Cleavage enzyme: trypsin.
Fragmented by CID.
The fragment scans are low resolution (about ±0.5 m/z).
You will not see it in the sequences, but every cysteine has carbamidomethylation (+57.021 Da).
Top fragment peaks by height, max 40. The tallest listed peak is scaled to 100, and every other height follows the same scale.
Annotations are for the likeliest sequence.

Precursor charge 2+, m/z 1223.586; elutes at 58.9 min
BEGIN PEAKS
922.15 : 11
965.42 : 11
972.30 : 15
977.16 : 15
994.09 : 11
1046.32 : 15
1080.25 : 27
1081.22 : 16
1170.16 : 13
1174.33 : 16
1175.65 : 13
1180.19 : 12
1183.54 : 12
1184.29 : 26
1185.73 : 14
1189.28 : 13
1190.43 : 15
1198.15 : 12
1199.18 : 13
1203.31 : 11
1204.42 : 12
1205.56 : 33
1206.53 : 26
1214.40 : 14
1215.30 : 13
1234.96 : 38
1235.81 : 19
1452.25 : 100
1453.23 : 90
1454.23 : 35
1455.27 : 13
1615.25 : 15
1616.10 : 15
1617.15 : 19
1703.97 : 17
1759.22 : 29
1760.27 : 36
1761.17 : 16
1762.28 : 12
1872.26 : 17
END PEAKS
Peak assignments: [(922.15, "y9"), (972.30, "y19^2"), (977.16, "b10-17"), (994.09, "b10"), (1080.25, "y11"), (1081.22, "y11+i"), (1214.40, "precursor-18^2"), (1452.25, "y14"), (1453.23, "y14+i")]
Candidate sequences:
* GAFINALGSYPQFGTSGSSDDAKR - probable, 90%
Modifications: none | Formula: C106H160N30O37 | Theoretical neutral mass: 2445.1561 Da | Share of listed intensity explained: 35% | Bonds covered: 4 of 23 | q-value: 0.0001 | Observed mass: 2445.157 Da | Order not fixed by the main ion series: G1-N5, A6-Y10, P11-F13, G14-T15, S16-R24